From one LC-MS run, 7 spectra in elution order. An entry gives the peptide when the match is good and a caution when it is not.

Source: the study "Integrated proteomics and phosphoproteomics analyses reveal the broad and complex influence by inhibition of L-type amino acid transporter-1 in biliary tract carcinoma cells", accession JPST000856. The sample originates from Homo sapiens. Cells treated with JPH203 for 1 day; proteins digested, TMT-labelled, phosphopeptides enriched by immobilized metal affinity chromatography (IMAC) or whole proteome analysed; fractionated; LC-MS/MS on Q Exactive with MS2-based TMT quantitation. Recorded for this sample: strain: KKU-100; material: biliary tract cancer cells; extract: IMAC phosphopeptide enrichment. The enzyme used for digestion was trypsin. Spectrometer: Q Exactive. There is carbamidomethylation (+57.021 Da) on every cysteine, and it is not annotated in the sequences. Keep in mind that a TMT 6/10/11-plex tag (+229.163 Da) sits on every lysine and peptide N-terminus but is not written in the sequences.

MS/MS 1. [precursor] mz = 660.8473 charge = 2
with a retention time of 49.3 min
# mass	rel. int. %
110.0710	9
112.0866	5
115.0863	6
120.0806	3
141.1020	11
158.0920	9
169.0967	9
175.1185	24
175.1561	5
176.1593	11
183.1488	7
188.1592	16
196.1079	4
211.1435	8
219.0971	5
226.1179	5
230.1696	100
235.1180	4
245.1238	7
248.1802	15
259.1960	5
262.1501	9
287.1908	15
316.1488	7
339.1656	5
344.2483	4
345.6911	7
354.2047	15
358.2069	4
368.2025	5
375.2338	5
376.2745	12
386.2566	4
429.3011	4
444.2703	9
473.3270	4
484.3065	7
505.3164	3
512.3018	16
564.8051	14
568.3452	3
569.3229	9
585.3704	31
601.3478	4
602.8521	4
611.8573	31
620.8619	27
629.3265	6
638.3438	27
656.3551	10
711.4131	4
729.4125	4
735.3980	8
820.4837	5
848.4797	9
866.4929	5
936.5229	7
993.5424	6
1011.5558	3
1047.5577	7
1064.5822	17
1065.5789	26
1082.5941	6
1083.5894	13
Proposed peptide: GPQGS(ph)PLLSR (prob. 99%)
Molecular formula: C51[13C]4H95N15[15N]O19P
Cleavages seen: 7 of 9
Precursor neutral mass: 1319.680 Da
Stretches of unproven order: P2-Q3, P6-L7
Fragment matches:
175.12	y1
262.15	y2
375.23	y3
585.37	y5
287.19	b1
512.30	b3
569.32	b4
158.09	y1-NH3
245.12	y2-NH3
358.21	y3-NH3
568.35	y5-NH3
711.41	y7-H3PO4
936.52	y9-H3PO4
638.34	b5-H3PO4
735.40	b6-H3PO4
848.48	b7-H3PO4
259.20	a1
484.31	a3
611.86	parent-H3PO4^2
112.09	R-NH3 immonium
230.17	tag ion

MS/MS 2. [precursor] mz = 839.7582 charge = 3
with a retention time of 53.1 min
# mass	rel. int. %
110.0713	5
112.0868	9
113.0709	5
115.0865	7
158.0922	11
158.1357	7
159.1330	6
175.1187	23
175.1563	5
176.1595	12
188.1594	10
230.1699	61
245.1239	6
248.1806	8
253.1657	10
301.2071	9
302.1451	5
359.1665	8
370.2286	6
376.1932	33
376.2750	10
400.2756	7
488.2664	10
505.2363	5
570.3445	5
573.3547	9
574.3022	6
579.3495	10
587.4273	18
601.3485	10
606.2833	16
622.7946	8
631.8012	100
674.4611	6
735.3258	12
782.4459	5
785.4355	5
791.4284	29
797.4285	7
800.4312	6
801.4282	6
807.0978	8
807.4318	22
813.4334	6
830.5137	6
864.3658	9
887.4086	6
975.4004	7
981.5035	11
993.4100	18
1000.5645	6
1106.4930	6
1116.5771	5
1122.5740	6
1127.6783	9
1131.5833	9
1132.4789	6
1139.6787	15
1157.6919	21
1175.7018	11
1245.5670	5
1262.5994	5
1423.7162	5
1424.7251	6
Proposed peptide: KSS(ph)SLVDIREEETEGGSR (prob. 50%); else KSSS(ph)LVDIREEETEGGSR (prob. 40%); else KS(ph)SSLVDIREEETEGGSR (prob. 5%)
The site of the modification is ambiguous.
Precursor neutral mass: 2516.253 Da
Fragment matches (first sequence):
175.12	y1
376.19	y4
505.24	y5
606.28	y6
735.33	y7
864.37	y8
993.41	y9
1262.60	y11
631.80	y11^2
587.43	b1
674.46	b2
158.09	y1-NH3
245.12	y2-NH3
302.15	y3-NH3
359.17	y4-NH3
975.40	y9-H2O
1132.48	y10-NH3
1245.57	y11-NH3
622.79	y11-H2O^2
830.51	b4-H3PO4
1157.69	b7-H3PO4
579.35	b7-H3PO4^2
807.10	parent-H3PO4^3
112.09	R-NH3 immonium
230.17	tag ion
807.43	parent-H3PO4^3+i

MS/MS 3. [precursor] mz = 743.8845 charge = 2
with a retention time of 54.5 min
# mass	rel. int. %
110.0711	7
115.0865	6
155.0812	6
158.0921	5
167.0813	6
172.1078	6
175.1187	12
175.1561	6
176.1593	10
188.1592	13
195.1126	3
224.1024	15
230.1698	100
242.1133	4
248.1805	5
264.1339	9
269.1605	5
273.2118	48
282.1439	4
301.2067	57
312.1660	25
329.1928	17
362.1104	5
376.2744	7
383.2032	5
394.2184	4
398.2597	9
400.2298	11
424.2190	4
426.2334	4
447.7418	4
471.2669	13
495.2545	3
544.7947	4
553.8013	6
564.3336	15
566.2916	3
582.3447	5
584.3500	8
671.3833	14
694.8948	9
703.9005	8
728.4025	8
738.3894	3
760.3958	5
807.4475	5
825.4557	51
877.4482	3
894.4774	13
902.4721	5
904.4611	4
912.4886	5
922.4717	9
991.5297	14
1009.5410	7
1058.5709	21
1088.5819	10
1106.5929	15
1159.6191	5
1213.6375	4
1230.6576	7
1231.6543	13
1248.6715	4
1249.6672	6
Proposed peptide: APPS(ph)PGSLAAPGR (prob. 99%)
Molecular formula: C59[13C]4H105N17[15N]O21P
Cleavages seen: 10 of 12
Precursor neutral mass: 1485.754 Da
Stretches of unproven order: P3-S4, P11-G12
Fragment matches:
175.12	y1
329.19	y3
400.23	y4
471.27	y5
584.35	y6
671.38	y7
728.40	y8
825.46	y9
301.21	b1
398.26	b2
158.09	y1-NH3
312.17	y3-NH3
383.20	y4-NH3
807.45	y9-H2O
894.48	y10-H3PO4
447.74	y10-H3PO4^2
991.53	y11-H3PO4
1088.58	y12-H3PO4
544.79	y12-H3PO4^2
564.33	b4-H3PO4
273.21	a1
694.89	parent-H3PO4^2
155.08	internal PG
195.11	internal PP
224.10	internal PGS-H2O
242.11	internal PGS
362.11	internal PPS(ph)
426.23	internal PGSLA
230.17	tag ion

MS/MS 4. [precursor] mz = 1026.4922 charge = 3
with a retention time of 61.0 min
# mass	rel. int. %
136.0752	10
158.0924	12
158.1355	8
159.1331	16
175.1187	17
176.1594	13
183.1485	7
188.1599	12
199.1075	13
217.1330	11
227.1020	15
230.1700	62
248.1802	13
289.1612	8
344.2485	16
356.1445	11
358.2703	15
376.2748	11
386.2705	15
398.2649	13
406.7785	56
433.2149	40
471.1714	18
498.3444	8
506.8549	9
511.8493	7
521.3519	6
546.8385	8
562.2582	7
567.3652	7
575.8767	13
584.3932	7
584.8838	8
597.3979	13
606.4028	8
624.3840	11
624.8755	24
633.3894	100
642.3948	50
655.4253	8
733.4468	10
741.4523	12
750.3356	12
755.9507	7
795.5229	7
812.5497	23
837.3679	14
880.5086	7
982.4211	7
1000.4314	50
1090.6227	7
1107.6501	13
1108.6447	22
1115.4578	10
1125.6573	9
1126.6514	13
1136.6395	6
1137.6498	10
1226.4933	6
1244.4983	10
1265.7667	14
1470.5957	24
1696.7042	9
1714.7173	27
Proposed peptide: RKS(ph)PLQDPFPEEDYSSTEGSGGR (prob. 99%)
Molecular formula: C123[13C]8H204N33[15N]2O48P
Cleavages seen: 12 of 22
Precursor neutral mass: 3076.455 Da
Stretches of unproven order: K2-D7, P8-F9, P10-E11, S16-T17, G19-S20
Fragment matches:
175.12	y1
289.16	y3
433.21	y5
562.26	y6
750.34	y8
837.37	y9
1000.43	y10
1115.46	y11
1244.50	y12
1470.60	y14
1714.72	y16
386.27	b1
158.09	y1-NH3
982.42	y10-H2O
1226.49	y12-H2O
1696.70	y16-H2O
812.55	b3-H3PO4
406.78	b3-H3PO4^2
511.85	b5-H3PO4^2
575.88	b6-H3PO4^2
1265.77	b7-H3PO4
633.39	b7-H3PO4^2
199.11	internal PE-CO
227.10	internal PE
356.14	internal PEE
471.17	internal PEED
136.08	Y immonium
230.17	tag ion

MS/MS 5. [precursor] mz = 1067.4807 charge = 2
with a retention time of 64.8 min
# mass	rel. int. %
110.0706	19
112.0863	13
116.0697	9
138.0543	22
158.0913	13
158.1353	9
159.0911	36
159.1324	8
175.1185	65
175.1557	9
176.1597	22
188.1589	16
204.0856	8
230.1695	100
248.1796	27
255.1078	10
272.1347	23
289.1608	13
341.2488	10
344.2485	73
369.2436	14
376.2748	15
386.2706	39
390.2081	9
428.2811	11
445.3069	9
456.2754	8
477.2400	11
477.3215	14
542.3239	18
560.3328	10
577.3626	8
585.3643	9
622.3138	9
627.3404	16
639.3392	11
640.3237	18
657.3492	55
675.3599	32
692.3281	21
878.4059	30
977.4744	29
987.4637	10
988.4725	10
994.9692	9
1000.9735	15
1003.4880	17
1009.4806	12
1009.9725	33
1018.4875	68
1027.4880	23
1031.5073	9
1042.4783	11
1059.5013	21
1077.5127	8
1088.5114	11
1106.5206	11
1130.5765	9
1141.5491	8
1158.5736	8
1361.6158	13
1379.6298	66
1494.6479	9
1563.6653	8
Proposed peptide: RSS(ph)DSWEVWGSASTNR (prob. 75%); else RSSDS(ph)WEVWGSASTNR (prob. 20%)
The site of the modification is ambiguous.
Precursor neutral mass: 2132.947 Da
Fragment matches (first sequence):
175.12	y1
289.16	y2
390.21	y3
477.24	y4
692.33	y7
878.41	y8
977.47	y9
1106.52	y10
1379.63	y12
1494.65	y13
386.27	b1
158.09	y1-NH3
272.13	y2-NH3
1088.51	y10-H2O
1361.62	y12-H2O
1563.67	y14-H3PO4
456.28	b2-NH3
542.32	b3-H3PO4
657.35	b4-H3PO4
1059.50	b7-H3PO4
1158.57	b8-H3PO4
445.31	a2
1018.49	parent-H3PO4^2
112.09	R-NH3 immonium
159.09	W immonium
230.17	tag ion

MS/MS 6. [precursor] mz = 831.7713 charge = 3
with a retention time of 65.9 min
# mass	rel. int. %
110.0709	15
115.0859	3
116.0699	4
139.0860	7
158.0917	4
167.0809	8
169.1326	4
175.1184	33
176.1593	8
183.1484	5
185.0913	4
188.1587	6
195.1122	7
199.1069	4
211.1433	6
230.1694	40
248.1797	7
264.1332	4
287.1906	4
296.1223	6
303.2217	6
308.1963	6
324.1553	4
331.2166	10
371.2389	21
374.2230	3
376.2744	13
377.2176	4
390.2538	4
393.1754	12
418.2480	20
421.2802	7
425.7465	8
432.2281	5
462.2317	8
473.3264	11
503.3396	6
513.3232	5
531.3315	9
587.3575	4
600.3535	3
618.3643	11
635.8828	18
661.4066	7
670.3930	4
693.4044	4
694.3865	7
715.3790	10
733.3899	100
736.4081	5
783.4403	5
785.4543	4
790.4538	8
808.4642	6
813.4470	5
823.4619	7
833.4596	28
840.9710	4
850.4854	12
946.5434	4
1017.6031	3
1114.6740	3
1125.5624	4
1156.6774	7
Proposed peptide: TSISDPPES(ph)PPLLPPREPVR (prob. 99%)
Molecular formula: C105[13C]4H179N27[15N]O36P
Cleavages seen: 11 of 19
Precursor neutral mass: 2492.292 Da
Stretches of unproven order: P6-S9, P11-L13, P15-E17, P18-V19
Fragment matches:
175.12	y1
371.24	y3
377.22	y6^2
850.49	y7
425.75	y7^2
587.36	y10^2
635.88	y11^2
331.22	b1
418.25	b2
531.33	b3
618.36	b4
733.39	b5
158.09	y1-NH3
736.41	y6-NH3
833.46	y7-NH3
946.54	y8-NH3
1156.68	y10-NH3
670.39	y12-H3PO4^2
783.44	y14-H3PO4^2
513.32	b3-H2O
600.35	b4-H2O
715.38	b5-H2O
1125.56	b9-H3PO4
303.22	a1
390.25	a2
503.34	a3
183.15	internal PL-CO
195.11	internal PP
211.14	internal PL
308.20	internal PPL
324.16	internal PPE
421.28	internal PPLL
230.17	tag ion

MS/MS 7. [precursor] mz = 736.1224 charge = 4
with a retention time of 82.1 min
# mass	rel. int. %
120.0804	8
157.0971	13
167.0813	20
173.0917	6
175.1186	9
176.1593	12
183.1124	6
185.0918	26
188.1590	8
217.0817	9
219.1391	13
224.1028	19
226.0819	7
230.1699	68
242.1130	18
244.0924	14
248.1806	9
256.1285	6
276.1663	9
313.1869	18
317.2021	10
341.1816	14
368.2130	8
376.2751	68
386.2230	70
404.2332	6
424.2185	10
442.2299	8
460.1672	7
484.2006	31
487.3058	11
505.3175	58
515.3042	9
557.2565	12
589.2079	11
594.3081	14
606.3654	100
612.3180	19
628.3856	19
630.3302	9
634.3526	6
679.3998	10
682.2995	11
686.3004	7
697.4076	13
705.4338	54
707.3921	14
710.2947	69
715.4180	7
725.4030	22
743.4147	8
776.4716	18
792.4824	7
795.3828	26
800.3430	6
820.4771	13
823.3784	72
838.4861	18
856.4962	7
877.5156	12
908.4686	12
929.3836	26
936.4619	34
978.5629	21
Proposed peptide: SS(ph)PELLPSGVTDENEVTTAVTEK (prob. 98%)
Molecular formula: C117[13C]8H208N27[15N]2O49P
Cleavages seen: 12 of 22
Precursor neutral mass: 2940.460 Da
Stretches of unproven order: P3-E4, P7-V16
Fragment matches:
376.28	y1
505.32	y2
606.37	y3
705.43	y4
776.47	y5
877.52	y6
978.56	y7
317.20	b1
484.20	b2
710.29	b4
823.38	b5
936.46	b6
487.31	y2-H2O
386.22	b2-H3PO4
612.32	b4-H3PO4
725.40	b5-H3PO4
838.49	b6-H3PO4
682.30	a4
795.38	a5
908.47	a6
157.10	internal GV
167.08	internal PS-H2O
173.09	internal TA
185.09	internal PS
217.08	internal TD
224.10	internal PSG-H2O
226.08	internal EN-H2O
242.11	internal PSG
244.09	internal EN
341.18	internal PSGV
442.23	internal PSGVT
460.17	internal TDEN
557.26	internal PSGVTD
230.17	tag ion